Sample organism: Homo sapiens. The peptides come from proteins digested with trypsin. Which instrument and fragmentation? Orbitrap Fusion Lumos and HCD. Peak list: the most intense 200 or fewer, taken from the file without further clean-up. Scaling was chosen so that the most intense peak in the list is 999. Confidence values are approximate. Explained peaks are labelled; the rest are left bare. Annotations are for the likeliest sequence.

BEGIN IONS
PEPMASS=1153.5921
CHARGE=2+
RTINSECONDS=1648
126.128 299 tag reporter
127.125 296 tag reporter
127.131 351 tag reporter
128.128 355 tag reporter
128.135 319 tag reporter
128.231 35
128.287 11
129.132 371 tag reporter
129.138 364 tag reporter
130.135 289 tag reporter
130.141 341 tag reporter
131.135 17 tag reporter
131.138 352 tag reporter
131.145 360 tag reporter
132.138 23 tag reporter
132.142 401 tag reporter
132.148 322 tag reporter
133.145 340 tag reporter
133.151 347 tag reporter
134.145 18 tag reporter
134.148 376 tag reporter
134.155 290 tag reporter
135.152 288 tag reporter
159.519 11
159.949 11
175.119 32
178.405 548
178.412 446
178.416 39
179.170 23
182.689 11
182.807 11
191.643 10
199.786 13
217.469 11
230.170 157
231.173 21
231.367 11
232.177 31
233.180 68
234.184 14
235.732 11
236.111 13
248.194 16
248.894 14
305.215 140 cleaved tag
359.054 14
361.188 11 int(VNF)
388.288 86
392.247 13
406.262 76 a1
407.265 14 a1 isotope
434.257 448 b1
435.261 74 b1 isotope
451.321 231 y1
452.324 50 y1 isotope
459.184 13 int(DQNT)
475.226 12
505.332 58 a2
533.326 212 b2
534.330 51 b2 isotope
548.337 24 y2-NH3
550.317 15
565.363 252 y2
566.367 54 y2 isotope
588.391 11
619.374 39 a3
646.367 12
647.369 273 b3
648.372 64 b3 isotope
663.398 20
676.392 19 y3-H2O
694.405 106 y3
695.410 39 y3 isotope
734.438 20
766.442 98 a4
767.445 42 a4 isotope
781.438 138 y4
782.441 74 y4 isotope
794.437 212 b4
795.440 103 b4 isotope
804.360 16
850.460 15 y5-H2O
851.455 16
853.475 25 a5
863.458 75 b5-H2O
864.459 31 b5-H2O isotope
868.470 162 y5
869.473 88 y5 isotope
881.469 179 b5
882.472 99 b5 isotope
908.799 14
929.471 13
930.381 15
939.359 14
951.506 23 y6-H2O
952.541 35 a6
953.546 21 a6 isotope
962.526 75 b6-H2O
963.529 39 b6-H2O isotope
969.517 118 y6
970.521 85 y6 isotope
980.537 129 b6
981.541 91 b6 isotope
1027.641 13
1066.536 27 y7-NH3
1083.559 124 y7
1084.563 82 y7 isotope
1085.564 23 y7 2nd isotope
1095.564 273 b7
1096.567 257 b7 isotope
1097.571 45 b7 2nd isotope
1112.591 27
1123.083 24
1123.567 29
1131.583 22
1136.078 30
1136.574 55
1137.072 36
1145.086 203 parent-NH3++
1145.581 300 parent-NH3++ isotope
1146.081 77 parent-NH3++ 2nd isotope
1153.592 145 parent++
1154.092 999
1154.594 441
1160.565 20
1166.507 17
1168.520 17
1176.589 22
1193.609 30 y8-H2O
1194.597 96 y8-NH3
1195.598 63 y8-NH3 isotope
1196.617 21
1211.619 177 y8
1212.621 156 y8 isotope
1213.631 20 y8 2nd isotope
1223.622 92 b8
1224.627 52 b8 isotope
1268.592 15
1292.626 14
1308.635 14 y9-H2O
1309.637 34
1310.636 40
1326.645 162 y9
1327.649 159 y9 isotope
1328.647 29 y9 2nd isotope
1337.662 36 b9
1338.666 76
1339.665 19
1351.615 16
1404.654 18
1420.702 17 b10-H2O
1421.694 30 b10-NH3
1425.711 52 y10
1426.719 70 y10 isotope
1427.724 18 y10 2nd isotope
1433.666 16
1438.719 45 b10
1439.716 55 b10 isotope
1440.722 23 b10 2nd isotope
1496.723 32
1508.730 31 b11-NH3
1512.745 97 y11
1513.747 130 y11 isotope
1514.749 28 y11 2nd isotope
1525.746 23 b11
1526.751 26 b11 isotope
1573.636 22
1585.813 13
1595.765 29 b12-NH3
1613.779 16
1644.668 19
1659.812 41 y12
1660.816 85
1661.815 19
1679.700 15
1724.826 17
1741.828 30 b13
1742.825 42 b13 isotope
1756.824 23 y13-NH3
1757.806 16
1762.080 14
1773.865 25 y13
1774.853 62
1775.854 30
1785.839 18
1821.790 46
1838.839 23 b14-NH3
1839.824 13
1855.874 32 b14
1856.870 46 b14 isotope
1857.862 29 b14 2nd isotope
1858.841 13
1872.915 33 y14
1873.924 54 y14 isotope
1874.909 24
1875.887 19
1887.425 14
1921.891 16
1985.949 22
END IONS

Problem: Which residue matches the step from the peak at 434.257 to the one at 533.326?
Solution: The two peaks differ by 99.069; this matches valine (V), residue mass 99.068.

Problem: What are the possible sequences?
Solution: (+304.21)-EVNFSVDQNTSSENK(+304.21)
Certainty: 0.99
Runners-up: none in contention

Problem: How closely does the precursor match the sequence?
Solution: +0.6 ppm, based on a calculated m/z of 1153.5914.

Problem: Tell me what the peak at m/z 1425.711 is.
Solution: m/z 1425.711 = y10; the last 10 residues (VDQNTSSENK), charge 1+.